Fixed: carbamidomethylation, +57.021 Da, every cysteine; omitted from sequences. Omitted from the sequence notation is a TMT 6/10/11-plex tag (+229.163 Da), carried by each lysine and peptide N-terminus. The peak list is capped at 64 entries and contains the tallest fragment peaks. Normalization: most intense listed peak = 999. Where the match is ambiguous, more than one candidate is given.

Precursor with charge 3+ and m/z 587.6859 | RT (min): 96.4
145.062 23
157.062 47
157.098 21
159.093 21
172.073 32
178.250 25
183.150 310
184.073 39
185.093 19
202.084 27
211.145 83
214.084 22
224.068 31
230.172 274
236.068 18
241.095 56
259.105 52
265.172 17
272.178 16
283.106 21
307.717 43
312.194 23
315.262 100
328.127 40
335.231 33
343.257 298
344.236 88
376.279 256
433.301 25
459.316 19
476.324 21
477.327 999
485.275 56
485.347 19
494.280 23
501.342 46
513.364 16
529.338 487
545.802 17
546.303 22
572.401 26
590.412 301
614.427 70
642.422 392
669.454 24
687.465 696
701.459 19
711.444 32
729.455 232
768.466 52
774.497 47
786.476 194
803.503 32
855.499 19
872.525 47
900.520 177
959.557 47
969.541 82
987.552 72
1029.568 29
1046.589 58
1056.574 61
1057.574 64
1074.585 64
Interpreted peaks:
mz,ion
376.279,y1 +K
477.327,y2 +T
590.412,y3 +I
687.465,y4 +P
344.236,y4 2+
774.497,y5 +S
343.257,b1 +I
529.338,b2 +W
642.422,b3 +I
729.455,b4 +S
786.476,b5 +G
900.520,b6 +N
987.552,b7 +S
1074.585,b8 +S
459.316,y2-H2O
572.401,y3-H2O
669.454,y4-H2O
335.231,y4-H2O 2+
711.444,b4-H2O
768.466,b5-H2O
969.541,b7-H2O
1056.574,b8-H2O
315.262,a1
501.342,a2
614.427,a3
701.459,a4
872.525,a6
959.557,a7
1046.589,a8
145.062,internal-SG
157.098,internal-SP-CO
172.073,internal-GN
183.150,internal-PI-CO
184.073,internal-NS-H2O
185.093,internal-SP
202.084,internal-NS
211.145,internal-PI
241.095,internal-SGN-H2O
259.105,internal-SGN
312.194,internal-PIT
159.093,Imm-W
230.172,tag ion
1057.574,b8-H2O isotope
Sequence: IWISGNSSPITK (99%)
Calculated monoisotopic mass: 1760.0238 Da | Precursor mass error: +6.8 ppm | Intensity explained: 92% | Bond coverage: 11 of 11 | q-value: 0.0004 | Protein match: Bacterial Pleckstrin homology domain-containing protein (Dhaf_2968, B8FYR8) | Taxon: Desulfitobacterium hafniense | Neutral mass: 1760.036 Da

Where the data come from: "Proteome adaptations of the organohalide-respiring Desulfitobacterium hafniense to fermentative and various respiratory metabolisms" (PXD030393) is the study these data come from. Derived from Desulfitobacterium hafniense DCB-2. Sample details: strain: DCB-2; material: cells; extract: OFF-Gel peptide fraction; fraction: 12. Protein digestion was performed with trypsin. Instrument: Orbitrap Fusion Lumos; fragmentation: HCD.